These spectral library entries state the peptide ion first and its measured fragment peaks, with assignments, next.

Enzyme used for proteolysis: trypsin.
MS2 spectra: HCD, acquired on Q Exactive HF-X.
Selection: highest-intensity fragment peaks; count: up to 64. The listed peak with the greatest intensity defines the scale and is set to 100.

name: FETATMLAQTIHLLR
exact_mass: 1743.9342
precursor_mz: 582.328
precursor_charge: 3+
peak_mz: [120.083,249.127,277.122,951.587,538.354,880.548,752.488,1064.673,532.840,274.144,649.384,648.886,651.440,476.298,233.099,175.122,401.293,735.431,173.095,186.094,598.364,734.929,145.099,288.207,256.133,360.160,378.171,387.176,205.104,684.407,1195.722,286.126,102.057,217.140,346.185,405.186,431.202,432.268,403.200,934.565,157.099,440.778,245.137,484.287,213.091,786.493,431.773,104.054,726.424,725.925,101.073,103.056,1296.760,367.165,304.137,500.261,385.180,417.222,269.681,762.461,518.275,200.106,571.303,863.529]
height: [100.0,69.0,41.6,38.3,23.8,22.6,21.5,18.7,13.4,12.5,12.3,11.6,11.2,11.2,11.0,10.9,10.6,10.0,9.7,9.7,9.3,8.9,8.7,8.6,8.5,7.4,7.2,6.8,6.7,6.2,5.6,5.5,4.8,4.4,4.2,4.0,4.0,3.9,3.9,3.8,3.7,3.6,3.5,3.4,3.4,3.3,3.1,3.1,3.1,3.1,3.0,3.0,3.0,3.0,3.0,2.9,2.9,2.8,2.8,2.8,2.6,2.5,2.4,2.4]
ion: ["immonium F","a2","b2","y8","y4","y7","y6","y9","y9++","internal TAT","y11++ 13C","y11++","y5","y8++","internal TM","y1","y3","y13++ 13C","internal TA",null,"y10++","y13++","internal TA-CO","y2","internal TAT-H2O","b3-H2O","b3",null,"internal TM-CO","y12++","y10","internal ATM-H2O","immonium E","internal ML-CO","internal TML","internal TATM","b4-H2O","y7-NH3++",null,"y8-NH3",null,"y7++","internal ML",null,null,null,"y7-H2O++","immonium M","y13-H2O++ 13C","y13-H2O++","immonium Q",null,"y11",null,"internal ATM",null,null,"internal ATML","y4++",null,null,"internal AQ",null,"y7-NH3"]
Reliability: 99%

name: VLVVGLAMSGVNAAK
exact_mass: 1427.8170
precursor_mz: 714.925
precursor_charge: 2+
peak_mz: [455.268,213.163,228.138,374.245,341.223,1018.549,312.232,487.331,568.354,129.104,885.552,697.436,185.167,848.441,200.142,777.403,357.219,1117.619,260.200,147.115,998.639,543.322,646.361,120.083,244.133,313.229,551.328,249.163,403.236,540.360,559.327,136.078,961.526,369.260,652.450,430.236,470.309,171.151,270.184,438.241,482.344,226.122,277.158,1216.690,219.153,676.371,267.210,729.464,675.366,905.521,256.169,130.088,525.311,523.332,331.166,199.147,173.131,986.505,1151.668,563.874,427.274,664.903,696.453,215.143]
height: [100.0,95.5,85.5,82.7,71.4,59.6,54.0,53.1,50.5,46.4,42.9,42.6,37.3,36.8,35.5,30.2,29.6,29.2,25.9,25.8,22.5,22.3,22.1,18.3,18.2,17.9,16.9,15.1,14.7,14.1,13.9,13.9,13.8,12.8,12.6,12.6,12.1,11.5,10.9,10.7,10.7,10.7,10.4,10.1,9.6,9.6,9.4,9.3,9.2,9.1,8.9,8.8,8.3,8.1,7.9,7.3,7.2,6.8,6.7,6.7,6.6,6.5,6.3,6.1]
ion: [null,"b2",null,null,"internal VGLA","y11","b3",null,null,"y1-H2O",null,null,"a2","y9","y2-H2O","y8",null,"y12",null,"y1",null,null,"y7",null,"internal SGV",null,null,null,"y4",null,"y6",null,"y10",null,"b7",null,null,null,"internal VGL",null,null,"internal SGV-H2O",null,"y13",null,null,null,null,null,null,"internal VVG","y1-NH3",null,null,null,null,null,null,null,null,null,null,null,null]
Reliability: 99%

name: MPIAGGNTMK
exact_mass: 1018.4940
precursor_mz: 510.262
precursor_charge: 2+
peak_mz: [678.334,104.055,537.285,129.104,183.152,209.107,791.419,444.741,247.078,607.296,147.115,888.474,219.083,156.079,110.073,342.189,847.463,213.101,211.147,130.088,201.108,227.106,229.104,258.149,199.111,908.388,976.507,136.078,192.080,308.176,171.079,373.155,748.355,201.073,338.188,282.185,276.160,102.057,744.377,187.147,810.461,181.111,275.212,166.064,602.807,174.061,528.283,619.343,711.389,631.387,278.157,660.322,484.259,760.416,326.187,413.227,200.142,204.137,629.347,181.099,387.192,519.275,479.751,474.264]
height: [100.0,93.9,74.8,55.4,54.2,53.1,43.3,41.1,40.9,33.4,32.9,31.4,30.8,27.6,24.8,24.2,23.7,22.2,21.9,21.8,19.6,17.1,16.0,14.8,14.8,14.0,13.9,13.8,13.8,13.0,12.5,12.2,12.2,12.1,10.9,10.8,10.8,9.8,9.1,8.2,8.2,8.2,8.1,7.5,7.3,7.2,7.1,7.0,6.8,6.6,6.5,6.3,6.3,6.1,5.6,5.6,5.6,5.5,5.5,5.5,5.4,5.3,5.0,5.0]
ion: ["y7","immonium M",null,"y1-H2O",null,null,"y8","y9++",null,"y6","y1","y9",null,null,null,"b3",null,null,null,"y1-NH3","a2",null,"b2",null,null,null,null,null,null,null,null,null,null,null,null,"internal PIA",null,null,null,null,null,null,null,null,null,null,null,null,null,null,"y2","y7-H2O",null,null,null,"b4",null,null,null,null,null,null,null,null]
Reliability: 99%

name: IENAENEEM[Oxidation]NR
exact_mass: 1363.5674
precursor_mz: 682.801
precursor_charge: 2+
peak_mz: [243.137,215.142,217.478,765.921,300.957,554.273,823.439,419.368,300.915,129.104,880.447,851.948,574.301,752.419,808.338,1122.463,937.376,851.460,1008.418,419.423,244.095,315.133,737.409,852.428,677.333,881.462,811.332,436.203,543.995,565.251,357.182,744.335,470.349,221.995,376.711,157.940,115.545]
height: [100.0,81.8,81.7,78.7,67.4,66.2,60.5,60.3,59.1,59.0,57.8,56.1,52.5,47.8,45.8,45.5,44.0,40.5,39.5,38.5,37.0,36.2,36.0,35.0,34.6,33.3,32.7,32.3,32.0,31.8,31.2,31.2,27.7,27.5,26.7,26.0,23.9]
ion: ["b2","a2",null,null,null,null,null,null,null,null,null,null,null,null,"y6","y9","y7",null,"y8",null,null,"internal ENA",null,null,null,null,null,"y3",null,"y4","b3","y6-CH4SO",null,null,null,null,null]
Reliability: 99%

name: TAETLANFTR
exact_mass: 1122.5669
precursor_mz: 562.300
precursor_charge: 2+
peak_mz: [145.099,173.095,608.324,822.459,951.503,721.409,537.285,129.104,302.139,136.078,101.073,187.147,213.090,385.177,175.122,102.057,933.491,423.241,284.128,201.090,147.115,403.187,231.100,215.142,276.171,326.174,155.083,308.164,249.163,246.185,591.297,1022.531,280.169,131.083,292.135,300.937,603.339,127.089,836.481,498.263,835.476,203.105,369.218,667.352,520.259,159.079,185.095,948.550,919.466,848.431,327.135,259.144,909.409,805.432,554.297,734.396,778.434,542.228,216.999,130.088,621.338,120.083,406.213,260.200]
height: [100.0,81.9,77.3,58.9,55.9,40.1,32.1,19.8,19.5,16.2,14.0,13.1,12.2,11.2,11.0,10.8,10.8,9.7,8.3,7.6,7.5,7.4,7.2,7.0,6.8,6.3,6.0,5.8,5.5,5.5,5.3,5.3,5.1,4.9,4.6,4.6,4.5,4.5,4.5,4.1,4.1,4.0,3.9,3.9,3.8,3.7,3.6,3.5,3.3,3.2,3.1,3.1,3.1,3.1,3.1,3.0,2.8,2.8,2.7,2.7,2.7,2.7,2.6,2.6]
ion: ["a2","b2","y5","y7","y8","y6","y4",null,"b3",null,null,"internal TL-CO","internal ET-H2O","b4-H2O","y1","immonium E","y8-H2O","y3","b3-H2O","internal AE",null,"b4","internal ET","internal TL","y2",null,"b2-H2O",null,null,null,"y5-NH3",null,null,null,null,null,null,null,null,"b5-H2O",null,"internal ET-CO",null,null,"y4-NH3",null,null,null,null,"b8",null,"y2-NH3",null,"y7-NH3",null,null,null,null,null,null,null,"immonium F","y3-NH3",null]
Reliability: 99%